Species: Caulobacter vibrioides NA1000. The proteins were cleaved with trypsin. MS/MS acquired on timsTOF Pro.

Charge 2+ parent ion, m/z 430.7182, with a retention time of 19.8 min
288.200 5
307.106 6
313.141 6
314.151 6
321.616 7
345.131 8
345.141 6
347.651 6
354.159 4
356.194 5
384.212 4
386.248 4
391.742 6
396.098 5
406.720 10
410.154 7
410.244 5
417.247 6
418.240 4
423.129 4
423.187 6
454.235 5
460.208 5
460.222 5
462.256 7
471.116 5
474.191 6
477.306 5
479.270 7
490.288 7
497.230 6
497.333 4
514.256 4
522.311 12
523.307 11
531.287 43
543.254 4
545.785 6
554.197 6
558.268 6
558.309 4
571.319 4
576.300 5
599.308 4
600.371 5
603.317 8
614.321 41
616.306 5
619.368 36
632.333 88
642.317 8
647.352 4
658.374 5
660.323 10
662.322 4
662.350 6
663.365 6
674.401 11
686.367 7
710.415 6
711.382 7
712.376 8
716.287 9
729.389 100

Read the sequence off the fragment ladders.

The neutral mass is 859.422 Da for the 2+ precursor at m/z 430.7182.

Starting from water plus a proton (19.018), the y series reads from the C-terminus:
y2 288.200: +269.182 = tentatively L/I + R, order unknown
y3 417.247: +129.047 = E
y4 531.287: +114.040 = N
y5 632.333: +101.046 = T
y6 729.389: +97.056 = P
The whole peptide (MH+) lies 131.04 above the last y ion, matching M

That gives MPTNE<269.182>; these steps do not settle the rest.

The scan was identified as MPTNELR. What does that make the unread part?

- LR: calculated 269.185, observed 269.182
The peptide's calculated mass is 859.422 Da.

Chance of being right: 99%
Ions assigned:
| m/z | ion |
|---|---|
| 288.200 | y2 |
| 345.141 | int. TNE |
| 356.194 | y6-H2O++ |
| 417.247 | y3 |
| 514.256 | y4-NH3 |
| 531.287 | y4 |
| 614.321 | y5-H2O |
| 632.333 | y5 |
| 711.382 | y6-H2O |
| 729.389 | y6 |